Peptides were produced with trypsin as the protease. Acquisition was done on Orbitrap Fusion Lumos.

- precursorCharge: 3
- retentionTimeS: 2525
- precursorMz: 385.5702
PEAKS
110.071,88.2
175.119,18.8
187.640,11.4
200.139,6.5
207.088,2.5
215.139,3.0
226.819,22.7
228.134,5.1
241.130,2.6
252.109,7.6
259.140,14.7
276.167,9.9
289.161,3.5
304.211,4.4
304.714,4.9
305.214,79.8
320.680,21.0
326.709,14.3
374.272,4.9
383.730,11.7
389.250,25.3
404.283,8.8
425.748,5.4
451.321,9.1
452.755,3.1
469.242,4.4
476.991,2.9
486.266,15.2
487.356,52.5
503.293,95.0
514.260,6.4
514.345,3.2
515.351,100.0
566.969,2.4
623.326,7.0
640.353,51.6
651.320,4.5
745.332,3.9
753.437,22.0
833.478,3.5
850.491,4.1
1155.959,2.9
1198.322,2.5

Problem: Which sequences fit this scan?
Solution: [TMTpro]-PLHNLTR
Conf.: firm, 99%

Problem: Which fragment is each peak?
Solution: 110.071 [imm. H]; 175.119 [y1]; 200.139 [internal-NL-CO]; 215.139 [internal-LT]; 228.134 [internal-NL]; 252.109 [internal-HN]; 259.140 [y2-NH3]; 276.167 [y2]; 305.214 [cleaved tag]; 320.680 [y5++]; 326.709 [b3++]; 374.272 [a1]; 383.730 [b4++]; 389.250 [y3]; 486.266 [y4-NH3]; 487.356 [a2]; 503.293 [y4]; 515.351 [b2]; 623.326 [y5-NH3]; 640.353 [y5]; 753.437 [y6]

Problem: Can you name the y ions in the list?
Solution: y1, y2, y3, y4, y5 and y6.

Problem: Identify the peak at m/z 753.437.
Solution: The peak at m/z 753.437 is assigned to y6, which represents the last 6 residues (LHNLTR), charge 1+.